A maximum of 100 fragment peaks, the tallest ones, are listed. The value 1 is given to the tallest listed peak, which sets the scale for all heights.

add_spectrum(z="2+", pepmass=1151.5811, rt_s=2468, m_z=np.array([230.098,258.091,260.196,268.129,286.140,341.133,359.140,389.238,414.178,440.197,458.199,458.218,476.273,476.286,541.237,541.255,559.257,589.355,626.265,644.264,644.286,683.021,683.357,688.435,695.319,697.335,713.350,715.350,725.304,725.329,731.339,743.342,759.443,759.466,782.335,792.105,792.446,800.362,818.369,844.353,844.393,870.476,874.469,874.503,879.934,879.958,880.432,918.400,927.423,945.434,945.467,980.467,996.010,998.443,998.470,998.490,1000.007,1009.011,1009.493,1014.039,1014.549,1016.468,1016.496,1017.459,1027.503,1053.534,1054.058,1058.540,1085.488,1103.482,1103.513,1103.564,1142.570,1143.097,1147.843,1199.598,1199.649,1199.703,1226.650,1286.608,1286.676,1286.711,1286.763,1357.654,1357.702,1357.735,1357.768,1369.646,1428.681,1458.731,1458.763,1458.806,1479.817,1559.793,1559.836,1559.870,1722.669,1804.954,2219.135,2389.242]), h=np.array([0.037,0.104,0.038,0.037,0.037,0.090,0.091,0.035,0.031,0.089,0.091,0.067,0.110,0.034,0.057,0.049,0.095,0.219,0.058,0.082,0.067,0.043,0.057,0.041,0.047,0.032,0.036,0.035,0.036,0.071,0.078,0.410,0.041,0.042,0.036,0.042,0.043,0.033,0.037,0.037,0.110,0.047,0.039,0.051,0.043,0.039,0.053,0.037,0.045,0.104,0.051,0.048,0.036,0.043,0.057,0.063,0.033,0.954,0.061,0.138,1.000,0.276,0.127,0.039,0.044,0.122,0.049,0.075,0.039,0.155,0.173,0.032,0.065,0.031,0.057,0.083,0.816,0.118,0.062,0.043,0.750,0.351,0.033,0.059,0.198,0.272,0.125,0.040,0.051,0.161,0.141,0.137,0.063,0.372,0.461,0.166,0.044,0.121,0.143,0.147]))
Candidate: GEVPC[Carbamidomethyl]TVTTASPLDDAVLSELK (near certain, 99%)
PTMs: carbamidomethylation on C5 | Molecular formula: C98H164N24O37S | Calculated monoisotopic mass: 2301.1410 Da | Protein: ATP synthase peripheral stalk subunit OSCP, mitochondrial (Atp5po, Q9DB20) | Residues: 137-158 | Observed mass: 2301.148 Da | Residues whose order the peaks leave open: G1-E2, P4-T6, P12-D14, L21-K22
Ion assignments: 1009.01 y19²⁺, 1199.65 y11, 1286.68 y12, 1559.84 y15, 743.34 b7, 1016.47 b10, 1357.74 y13, 589.36 y5, 1103.51 b11, 1458.76 y14, 476.27 y4, 844.39 b8, 258.09 int. PC[Carbamidomethyl], 945.43 b9, 559.26 int. PC[Carbamidomethyl]TVT, 359.14 int. PC[Carbamidomethyl]T, 644.26 b6, 1058.54 y20²⁺, 725.33 b7-H2O, 1142.57 p-H2O²⁺, 626.27 b6-H2O, 998.47 b10-H2O, 1428.68 b14, 874.50 y8, 927.42 b9-H2O, 759.47 y7, 688.44 y6, 1085.49 b11-H2O, 260.20 y2, 230.10 int. PC[Carbamidomethyl]-CO, 268.13 b3-H2O, 286.14 b3, 389.24 y3, 715.35 a7, 1000.01 y19-H2O²⁺

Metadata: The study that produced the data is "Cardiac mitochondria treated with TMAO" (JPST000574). Derived from Mus musculus. Sample details: run type: fraction series; material: cardiac mitochondria; extract: SDS-PAGE in-gel tryptic digest. Protein cleavage by trypsin. The data come from TripleTOF 5600.